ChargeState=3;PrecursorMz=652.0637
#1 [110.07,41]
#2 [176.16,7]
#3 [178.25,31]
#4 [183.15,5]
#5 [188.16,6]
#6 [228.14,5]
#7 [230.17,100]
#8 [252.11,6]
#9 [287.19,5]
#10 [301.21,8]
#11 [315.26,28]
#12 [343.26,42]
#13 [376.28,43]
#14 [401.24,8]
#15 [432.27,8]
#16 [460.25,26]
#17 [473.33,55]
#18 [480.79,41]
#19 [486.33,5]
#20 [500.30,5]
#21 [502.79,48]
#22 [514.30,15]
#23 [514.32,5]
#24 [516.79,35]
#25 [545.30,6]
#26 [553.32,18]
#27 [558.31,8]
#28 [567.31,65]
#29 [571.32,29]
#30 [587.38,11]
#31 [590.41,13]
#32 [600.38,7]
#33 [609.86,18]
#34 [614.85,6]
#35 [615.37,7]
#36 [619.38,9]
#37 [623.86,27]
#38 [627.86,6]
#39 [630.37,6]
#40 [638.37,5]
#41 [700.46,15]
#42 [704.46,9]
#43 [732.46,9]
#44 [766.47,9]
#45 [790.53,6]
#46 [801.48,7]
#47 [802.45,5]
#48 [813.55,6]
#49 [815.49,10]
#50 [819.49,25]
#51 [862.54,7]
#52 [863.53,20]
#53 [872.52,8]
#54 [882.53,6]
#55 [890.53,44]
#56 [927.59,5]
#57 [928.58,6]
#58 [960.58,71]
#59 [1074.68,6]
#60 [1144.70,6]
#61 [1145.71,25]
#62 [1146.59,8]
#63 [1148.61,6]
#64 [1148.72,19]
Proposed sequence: [+229.1629]-LLM[+31.9898]LSAHNILNPK[+229.1629]
ID confidence: 90%
Mods: a TMT 6/10/11-plex tag on the N-terminus, dioxidation on M3 and a TMT 6/10/11-plex tag on K13
Molecular formula: C82[13C]8H154N20[15N]2O23S
Theoretical neutral mass: 1953.1487 Da
Precursor mass error: +10.5 ppm
Measured neutral mass: 1953.169 Da
Peak assignments:
mz,ion
110.07,imm(H)
230.17,cleaved tag
315.26,a1
343.26,b1
376.28,y1
473.33,y2
514.30,b7^2
571.32,b8^2
587.38,y3
619.38,b3
627.86,b9^2
700.46,y4
704.46,a4
732.46,b4
801.48,b5-18
813.55,y5
819.49,b5
862.54,a6
872.52,b6-18
890.53,b6
927.59,y6

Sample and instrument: Organism(s): Desulfitobacterium hafniense DCB-2. Recorded for this sample: strain: DCB-2; material: cells; extract: OFF-Gel peptide fraction; fraction: 12. Proteins were proteolysed with trypsin. Fragmentation: HCD; instrument: Orbitrap Fusion Lumos.